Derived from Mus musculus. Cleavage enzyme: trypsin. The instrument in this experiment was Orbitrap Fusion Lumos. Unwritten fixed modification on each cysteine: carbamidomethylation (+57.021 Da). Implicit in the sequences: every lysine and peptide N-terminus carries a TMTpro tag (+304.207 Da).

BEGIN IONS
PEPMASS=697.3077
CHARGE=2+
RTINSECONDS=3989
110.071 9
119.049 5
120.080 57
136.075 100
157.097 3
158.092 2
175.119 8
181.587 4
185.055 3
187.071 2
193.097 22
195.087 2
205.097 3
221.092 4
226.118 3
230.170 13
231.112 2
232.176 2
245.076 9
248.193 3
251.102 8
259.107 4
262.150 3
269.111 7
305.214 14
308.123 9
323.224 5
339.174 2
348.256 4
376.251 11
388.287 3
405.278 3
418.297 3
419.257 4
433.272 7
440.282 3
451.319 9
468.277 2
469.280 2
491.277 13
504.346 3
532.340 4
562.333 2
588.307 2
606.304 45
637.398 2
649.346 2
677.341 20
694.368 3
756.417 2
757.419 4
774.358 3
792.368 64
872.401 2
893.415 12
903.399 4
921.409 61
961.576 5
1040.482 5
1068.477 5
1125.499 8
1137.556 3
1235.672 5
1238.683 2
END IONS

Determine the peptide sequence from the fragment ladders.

The precursor is at m/z 697.3077, its charge is 2+, and its neutral mass is 1392.601 Da.

b-ion series, N-terminus onward, starting at 1.007 (a proton):
b1 376.251: +375.244 = A with the terminal +304.21
b2 491.277: +115.026 = D
b3 606.304: +115.027 = D
b4 677.341: +71.037 = A
b5 792.368: +115.027 = D
b6 921.409: +129.041 = E
b7 1068.477: +147.068 = F
b8 1125.499: +57.022 = G
MH+ less water exceeds the last b ion by 250.10, corresponding to tentatively S + Y, order unknown

Combined: ADDADEFG<gap 250.10>. These steps give only the mass of each gap.

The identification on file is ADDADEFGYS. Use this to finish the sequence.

Gap 250.10 -> YS (250.095)
The whole peptide comes to 1392.601 Da, against 1392.601 measured.

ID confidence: confident
Assigned peaks: 269.111 [y2] | 376.251 [b1] | 491.277 [b2] | 606.304 [b3] | 677.341 [b4] | 792.368 [b5] | 921.409 [b6] | 1068.477 [b7] | 1125.499 [b8] | 251.102 [y2-H2O] | 308.123 [y3-H2O] | 774.358 [b5-H2O] | 903.399 [b6-H2O] | 348.256 [a1] | 649.346 [a4] | 893.415 [a6] | 1040.482 [a7] | 187.071 [int. DA] | 193.097 [int. GY-CO] | 205.097 [int. FG] | 221.092 [int. GY] | 245.076 [int. DE] | 120.080 [imm F] | 136.075 [imm Y] | 305.214 [tag ion]